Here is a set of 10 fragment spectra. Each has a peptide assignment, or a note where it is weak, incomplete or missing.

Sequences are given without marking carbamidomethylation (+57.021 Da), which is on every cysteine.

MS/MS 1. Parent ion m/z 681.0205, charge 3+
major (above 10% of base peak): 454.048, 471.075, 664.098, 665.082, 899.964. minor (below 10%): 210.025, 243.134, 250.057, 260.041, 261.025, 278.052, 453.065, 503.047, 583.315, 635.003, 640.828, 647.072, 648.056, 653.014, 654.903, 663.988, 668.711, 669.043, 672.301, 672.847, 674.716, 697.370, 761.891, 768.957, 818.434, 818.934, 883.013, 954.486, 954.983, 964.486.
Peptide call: IEYLELDNPSEHEVLIK - strong, 90%
Backbone bonds with an ion: 7 of 16
Matched peaks:
899.964  y15(2+)
761.891  y13(2+)
818.934  y14(2+)+i
818.434  y14(2+)
697.370  y12(2+)
583.315  y10(2+)
243.134  b2
640.828  y11(2+)
964.486  y16(2+)

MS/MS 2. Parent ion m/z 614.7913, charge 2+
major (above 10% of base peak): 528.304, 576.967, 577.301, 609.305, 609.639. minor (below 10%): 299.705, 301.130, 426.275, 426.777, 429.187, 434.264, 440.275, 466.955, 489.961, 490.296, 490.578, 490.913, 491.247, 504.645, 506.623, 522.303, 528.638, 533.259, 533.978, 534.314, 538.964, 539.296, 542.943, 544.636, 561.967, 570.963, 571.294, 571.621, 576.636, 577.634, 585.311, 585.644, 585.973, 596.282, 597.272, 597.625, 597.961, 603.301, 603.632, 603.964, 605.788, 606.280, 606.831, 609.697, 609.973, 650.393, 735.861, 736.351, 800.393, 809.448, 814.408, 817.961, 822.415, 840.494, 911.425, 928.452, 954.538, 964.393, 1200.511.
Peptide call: YHQTFQNYK - strong, 90%
Backbone bonds with an ion: 3 of 8
Matched peaks:
928.452  y7
301.130  b2
911.425  y7-NH3
606.280  parent-NH3(2+)
605.788  parent-H2O(2+)
800.393  y6
429.187  b3
533.259  y8(2+)

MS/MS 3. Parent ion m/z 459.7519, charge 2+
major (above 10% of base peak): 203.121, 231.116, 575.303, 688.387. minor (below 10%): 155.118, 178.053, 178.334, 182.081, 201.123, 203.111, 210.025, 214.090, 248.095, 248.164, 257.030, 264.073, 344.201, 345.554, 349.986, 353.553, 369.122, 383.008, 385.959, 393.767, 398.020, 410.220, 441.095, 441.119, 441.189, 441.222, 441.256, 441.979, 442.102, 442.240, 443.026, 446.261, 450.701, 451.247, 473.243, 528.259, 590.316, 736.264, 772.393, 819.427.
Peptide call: VMLEGLEK - very strong, 99%
Backbone bonds with an ion: 5 of 7
Matched peaks:
688.387  y6
231.116  b2
203.121  a2
575.303  y5
819.427  y7
446.261  y4
344.201  b3
473.243  b4
772.393  b7
410.220  y7(2+)

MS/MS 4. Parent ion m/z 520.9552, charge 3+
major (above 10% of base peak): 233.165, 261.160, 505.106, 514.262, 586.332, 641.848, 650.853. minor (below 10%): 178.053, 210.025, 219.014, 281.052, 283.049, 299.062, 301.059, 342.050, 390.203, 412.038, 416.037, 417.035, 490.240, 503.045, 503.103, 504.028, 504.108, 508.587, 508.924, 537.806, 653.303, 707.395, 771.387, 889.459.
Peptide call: FIEPSVEEIKLEK - strong, 90%
Backbone bonds with an ion: 4 of 12 | Taxon: Staphylococcus aureus
Matched peaks:
650.853  y11(2+)
586.332  y10(2+)
641.848  y11-H2O(2+)
233.165  a2
261.160  b2
707.395  y12(2+)
390.203  b3
537.806  y9(2+)

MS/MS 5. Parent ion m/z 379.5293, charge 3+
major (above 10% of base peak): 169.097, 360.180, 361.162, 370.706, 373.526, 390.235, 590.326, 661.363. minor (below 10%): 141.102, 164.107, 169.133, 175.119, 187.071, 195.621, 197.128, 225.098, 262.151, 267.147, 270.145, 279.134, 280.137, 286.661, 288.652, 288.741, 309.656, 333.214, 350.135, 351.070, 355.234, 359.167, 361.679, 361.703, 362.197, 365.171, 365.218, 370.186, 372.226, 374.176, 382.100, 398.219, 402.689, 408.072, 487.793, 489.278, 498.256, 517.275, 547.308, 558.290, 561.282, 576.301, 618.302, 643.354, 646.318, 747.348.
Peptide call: FHIYGEGSVK - very strong, 99%
Backbone bonds with an ion: 5 of 9
Matched peaks:
390.235  y4
373.526  parent-H2O(3+)
280.137  y6-NH3(2+)
561.282  b4
398.219  b3
558.290  y6-H2O
365.171  b6-H2O(2+)
576.301  y6
288.652  y6(2+)
372.226  y4-H2O
370.186  y7(2+)
618.302  b5
374.176  b6(2+)
309.656  b5(2+)
350.135  internal YGE
333.214  y3
195.621  y4(2+)
402.689  b7(2+)
747.348  b6

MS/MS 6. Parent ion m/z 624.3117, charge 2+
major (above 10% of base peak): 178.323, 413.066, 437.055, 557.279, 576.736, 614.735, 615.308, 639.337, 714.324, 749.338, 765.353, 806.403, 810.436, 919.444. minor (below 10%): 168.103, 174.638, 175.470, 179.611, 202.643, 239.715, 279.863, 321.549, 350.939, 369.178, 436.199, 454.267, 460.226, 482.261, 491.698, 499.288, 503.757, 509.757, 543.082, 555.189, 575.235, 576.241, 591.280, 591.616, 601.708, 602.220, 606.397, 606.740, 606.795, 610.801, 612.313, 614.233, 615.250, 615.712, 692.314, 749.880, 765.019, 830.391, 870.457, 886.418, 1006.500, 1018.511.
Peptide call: QTVGIGAGQM(+15.99)NR - strong, 90%
Backbone bonds with an ion: 5 of 11 | Taxon: Staphylococcus aureus
Matched peaks:
615.308  parent-H2O(2+)
749.338  y7
557.279  y5-CH4SO
919.444  y9
482.261  b5-NH3
369.178  b4-NH3
692.314  y6
509.757  y10(2+)
436.199  y3
499.288  b5
460.226  y9(2+)
1018.511  y10

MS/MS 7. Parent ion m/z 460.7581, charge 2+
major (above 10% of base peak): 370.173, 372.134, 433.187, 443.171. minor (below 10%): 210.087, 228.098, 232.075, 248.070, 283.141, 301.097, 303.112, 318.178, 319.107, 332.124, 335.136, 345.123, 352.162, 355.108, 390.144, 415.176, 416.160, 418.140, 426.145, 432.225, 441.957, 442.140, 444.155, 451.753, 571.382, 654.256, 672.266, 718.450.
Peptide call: DSFPLLTK - strong, 90%
Backbone bonds with an ion: 2 of 7
Matched peaks:
571.382  y5
718.450  y6
332.124  b3-H2O
451.753  parent-H2O(2+)

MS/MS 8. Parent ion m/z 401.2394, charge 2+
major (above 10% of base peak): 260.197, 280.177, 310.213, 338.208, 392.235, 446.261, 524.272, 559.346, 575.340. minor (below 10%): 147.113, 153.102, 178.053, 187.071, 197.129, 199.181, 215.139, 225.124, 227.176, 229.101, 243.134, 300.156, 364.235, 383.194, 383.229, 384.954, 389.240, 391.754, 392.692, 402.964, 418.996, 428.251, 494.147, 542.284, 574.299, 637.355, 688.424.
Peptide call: ELIGEIK - weak, 50%; else ELIGELK - weak, 50%
The sequence fits with Ile and with Leu.
Matched peaks (best match):
446.261  y4
392.235  parent-H2O(2+)
338.208  b3-H2O
260.197  y2
280.177  y5(2+)
559.346  y5
524.272  b5-H2O
199.181  internal LI-CO
227.176  internal LI
225.124  b2-H2O
300.156  internal IGE
389.240  y3
243.134  b2
637.355  b6-H2O
542.284  b5
215.139  a2
428.251  y4-H2O
147.113  y1
187.071  internal GE

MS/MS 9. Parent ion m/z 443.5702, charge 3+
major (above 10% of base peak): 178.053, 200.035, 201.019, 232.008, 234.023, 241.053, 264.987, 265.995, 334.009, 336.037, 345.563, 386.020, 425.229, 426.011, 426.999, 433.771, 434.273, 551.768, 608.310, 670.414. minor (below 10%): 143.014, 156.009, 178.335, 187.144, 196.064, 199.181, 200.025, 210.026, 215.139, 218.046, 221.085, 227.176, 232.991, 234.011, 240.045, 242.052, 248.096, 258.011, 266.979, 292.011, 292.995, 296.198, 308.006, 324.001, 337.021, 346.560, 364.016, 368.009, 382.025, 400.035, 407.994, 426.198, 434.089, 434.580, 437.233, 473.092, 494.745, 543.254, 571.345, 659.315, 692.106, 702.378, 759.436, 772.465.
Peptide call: LLNDFNQSLHK - strong, 90%
Backbone bonds with an ion: 4 of 10
Matched peaks:
551.768  y9(2+)
608.310  y10(2+)
199.181  a2
227.176  b2
543.254  y9-NH3(2+)
437.233  y7(2+)
494.745  y8(2+)

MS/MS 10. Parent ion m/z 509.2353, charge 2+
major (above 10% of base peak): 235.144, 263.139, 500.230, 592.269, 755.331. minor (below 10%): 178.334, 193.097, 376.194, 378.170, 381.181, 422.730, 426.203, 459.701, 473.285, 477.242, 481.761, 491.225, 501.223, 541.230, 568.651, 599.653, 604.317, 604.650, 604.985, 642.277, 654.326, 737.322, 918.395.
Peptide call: VYYDTSNR - very strong, 99%
Backbone bonds with an ion: 5 of 7 | Taxon: Staphylococcus aureus
Matched peaks:
755.331  y6
235.144  a2
263.139  b2
592.269  y5
500.230  parent-H2O(2+)
426.203  b3
477.242  y4
918.395  y7
737.322  y6-H2O
541.230  b4
376.194  y3
459.701  y7(2+)
378.170  y6(2+)
642.277  b5

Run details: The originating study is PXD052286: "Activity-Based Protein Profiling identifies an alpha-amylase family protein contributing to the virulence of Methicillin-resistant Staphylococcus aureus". This sample is of Staphylococcus aureus origin. Sample details: strain: USA300 JE2; material: cells; medium: tryptic soy agar with 100 mM MgCl2; time: 24 h growth; extract: streptavidin enrichment of probe-labelled proteins. The peptides result from digestion with trypsin. Mass spectrometer LTQ Orbitrap, fragmentation CID.